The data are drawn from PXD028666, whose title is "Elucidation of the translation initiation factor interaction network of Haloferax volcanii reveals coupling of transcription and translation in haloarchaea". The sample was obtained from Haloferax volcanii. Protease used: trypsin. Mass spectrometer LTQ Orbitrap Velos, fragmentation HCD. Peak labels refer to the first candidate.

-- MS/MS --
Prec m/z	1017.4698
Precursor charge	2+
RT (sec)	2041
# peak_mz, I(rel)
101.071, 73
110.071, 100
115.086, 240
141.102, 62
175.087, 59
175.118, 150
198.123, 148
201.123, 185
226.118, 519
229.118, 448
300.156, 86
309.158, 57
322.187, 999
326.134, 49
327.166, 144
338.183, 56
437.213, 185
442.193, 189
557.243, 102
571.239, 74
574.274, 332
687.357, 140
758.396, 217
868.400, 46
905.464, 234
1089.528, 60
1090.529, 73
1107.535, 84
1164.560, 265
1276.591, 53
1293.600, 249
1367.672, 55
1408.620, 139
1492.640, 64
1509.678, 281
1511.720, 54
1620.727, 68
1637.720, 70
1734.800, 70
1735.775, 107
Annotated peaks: y2 = 322.187, PQ internal = 226.118, b2 = 229.118, y4 = 574.274, y12 = 1509.678, y9 = 1164.560, y10 = 1293.600, y7 = 905.464, y6 = 758.396, PQTD internal = 442.193, y3 = 437.213, a2 = 201.123, y1 = 175.118, PQ-CO internal = 198.123, PQT internal = 327.166, y5 = 687.357, y11 = 1408.620, y4-NH3 = 557.243, imm H = 110.071, b3 = 300.156, y8 = 1107.535, PQTDE internal = 571.239, y8-H2O isotope = 1090.529, imm Q = 101.071, y14 = 1734.800, y13 = 1637.720, y12-NH3 = 1492.640, y8-H2O = 1089.528, PQT-H2O internal = 309.158
Candidate: VEAPQTDEGW(+15.99)FALHDFR (high)
Elemental formula: C92H128N24O29; Intensity explained: 87%; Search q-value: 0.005; Neutral mass: 2032.925 Da; Order not fixed by the main ion series: V1-E2